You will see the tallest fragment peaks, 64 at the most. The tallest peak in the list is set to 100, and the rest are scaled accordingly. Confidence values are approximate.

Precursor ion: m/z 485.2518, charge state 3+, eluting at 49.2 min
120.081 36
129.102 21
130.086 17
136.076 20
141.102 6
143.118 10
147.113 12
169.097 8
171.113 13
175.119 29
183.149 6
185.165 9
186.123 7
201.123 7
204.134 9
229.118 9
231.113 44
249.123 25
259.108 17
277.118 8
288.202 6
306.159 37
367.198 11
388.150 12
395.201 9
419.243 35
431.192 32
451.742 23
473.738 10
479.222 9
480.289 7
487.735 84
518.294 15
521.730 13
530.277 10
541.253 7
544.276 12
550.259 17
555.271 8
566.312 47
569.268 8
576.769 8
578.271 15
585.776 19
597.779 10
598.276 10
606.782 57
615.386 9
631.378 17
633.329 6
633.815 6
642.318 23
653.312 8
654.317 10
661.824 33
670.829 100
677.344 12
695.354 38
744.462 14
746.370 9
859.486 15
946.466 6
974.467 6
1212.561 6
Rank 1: LGLAPQIQDLYGK and a calcium ion in place of two protons (+37.947 Da), position not fixed by the fragments [90%]
Source protein: Ras GTPase-activating-like protein IQGAP1 (IQGAP1, P46940)
Location: 162-174
Taxon: Homo sapiens
Annotated peaks:
  129.102 y1-H2O
  130.086 y1-NH3
  136.076 imm Y
  143.118 a2
  147.113 y1
  171.113 b2
  186.123 y2-H2O
  204.134 y2
  367.198 y3
  541.253 y9-H2O++
  550.259 y9++
  576.769 y10-H2O++
  585.776 y10++
  642.318 y11++
  661.824 y12-H2O++
  670.829 y12++
  946.466 a9
  974.467 b9

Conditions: Origin (species): Homo sapiens. Experimental condition: strain: HBMEC (human brain microvascular endothelial cells). Proteins were cut into peptides with trypsin. MS instrument: Q Exactive HF | fragmentation: HCD.